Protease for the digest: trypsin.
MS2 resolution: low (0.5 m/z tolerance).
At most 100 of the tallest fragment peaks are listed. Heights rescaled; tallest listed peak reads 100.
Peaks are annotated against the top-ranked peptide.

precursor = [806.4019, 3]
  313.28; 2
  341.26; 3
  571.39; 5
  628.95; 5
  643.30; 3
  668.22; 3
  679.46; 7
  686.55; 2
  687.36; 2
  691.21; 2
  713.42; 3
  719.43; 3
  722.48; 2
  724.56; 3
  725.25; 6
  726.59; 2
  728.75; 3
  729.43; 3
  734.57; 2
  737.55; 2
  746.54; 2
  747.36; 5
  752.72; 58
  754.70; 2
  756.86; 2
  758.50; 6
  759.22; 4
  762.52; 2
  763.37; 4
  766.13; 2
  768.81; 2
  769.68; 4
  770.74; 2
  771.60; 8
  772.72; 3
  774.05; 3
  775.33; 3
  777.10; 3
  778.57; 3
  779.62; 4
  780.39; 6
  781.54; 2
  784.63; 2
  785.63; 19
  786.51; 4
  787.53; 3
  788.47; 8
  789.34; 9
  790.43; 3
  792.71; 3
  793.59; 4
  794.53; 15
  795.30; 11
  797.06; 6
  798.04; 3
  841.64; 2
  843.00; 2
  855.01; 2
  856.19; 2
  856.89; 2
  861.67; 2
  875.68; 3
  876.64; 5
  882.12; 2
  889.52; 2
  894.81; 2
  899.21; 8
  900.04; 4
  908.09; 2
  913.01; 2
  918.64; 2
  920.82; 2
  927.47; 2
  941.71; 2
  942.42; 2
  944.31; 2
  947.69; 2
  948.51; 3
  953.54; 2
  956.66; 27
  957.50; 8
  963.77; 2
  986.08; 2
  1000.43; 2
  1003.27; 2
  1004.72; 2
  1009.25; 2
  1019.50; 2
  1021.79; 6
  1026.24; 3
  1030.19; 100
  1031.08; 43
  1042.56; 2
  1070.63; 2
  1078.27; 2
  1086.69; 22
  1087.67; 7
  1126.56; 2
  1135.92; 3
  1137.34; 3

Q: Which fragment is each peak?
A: 785.63 (y14^2), 956.66 (y17^2), 1030.19 (y18^2), 1086.69 (y19^2)

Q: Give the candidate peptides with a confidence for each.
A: SGTIFDNILVTDDEKHAEEVGK, firm

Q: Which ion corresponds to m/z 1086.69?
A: The peak at m/z 1086.69 is assigned to y19^2, which represents the last 19 residues (IFDNILVTDDEKHAEEVGK), charge 2+.

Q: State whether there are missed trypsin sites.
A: Cleavage was missed after K15, for a total of 1.

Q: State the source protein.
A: Calreticulin (A0A8W8KPL5), residues 351 to 372 (not unique: other genes encoding it, 4).